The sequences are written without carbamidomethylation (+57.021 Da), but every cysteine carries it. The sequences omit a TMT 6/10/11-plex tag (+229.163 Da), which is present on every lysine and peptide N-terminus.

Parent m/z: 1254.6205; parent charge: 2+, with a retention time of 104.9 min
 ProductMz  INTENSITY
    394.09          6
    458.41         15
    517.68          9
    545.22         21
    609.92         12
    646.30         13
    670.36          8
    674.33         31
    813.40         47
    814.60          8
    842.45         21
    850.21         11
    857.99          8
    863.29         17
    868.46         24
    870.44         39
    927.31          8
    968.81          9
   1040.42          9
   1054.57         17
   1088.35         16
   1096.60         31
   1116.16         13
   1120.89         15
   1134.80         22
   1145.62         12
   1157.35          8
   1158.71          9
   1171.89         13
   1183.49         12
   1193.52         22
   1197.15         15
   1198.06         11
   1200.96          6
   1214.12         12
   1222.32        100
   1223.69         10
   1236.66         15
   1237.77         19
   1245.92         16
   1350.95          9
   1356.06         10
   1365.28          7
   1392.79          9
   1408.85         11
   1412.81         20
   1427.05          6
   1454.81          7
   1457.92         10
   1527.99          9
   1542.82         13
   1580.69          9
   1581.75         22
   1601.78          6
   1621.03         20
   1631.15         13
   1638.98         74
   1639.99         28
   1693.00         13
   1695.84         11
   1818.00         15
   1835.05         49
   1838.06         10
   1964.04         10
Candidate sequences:
  DLSEPVPEGTTVSVSMSTTEGR: 0.90
Mods: only the fixed ones
Chemical formula: C101[13C]4H175N26[15N]O41S
Matched intensity: 41%
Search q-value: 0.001
Organism: Paratrimastix pyriformis
Order not fixed by the main ion series: D1-L2, P5-V6, P7-E8, G9-V12, S13-V14, S15-R22
Ions assigned: 868.46: y(8) | 1054.57: y(10) | 1412.81: y(14) | 1638.98: y(16) | 1835.05: y(18) | 1964.04: y(19) | 458.41: b(2) | 674.33: b(4) | 870.44: b(6) | 1096.60: b(8) | 1454.81: b(12) | 1818.00: y(18)-NH3 | 646.30: a(4) | 842.45: a(6) | 1427.05: a(12) | 545.22: b(3) or y(5)-H2O | 1236.66: b(10)-H2O or y(12)-H2O | 1245.92: precursor-H2O^2 | 1639.99: y(16) 13C

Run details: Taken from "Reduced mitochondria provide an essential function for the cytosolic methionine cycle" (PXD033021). Origin (species): Paratrimastix pyriformis. Sample details: material: cells; tmt channels: differential centrifugation subcellular fractions (LOPIT). Proteolysis: trypsin. Fragmentation: CID; instrument: Orbitrap Fusion. Fragment m/z values are accurate only to about 0.5.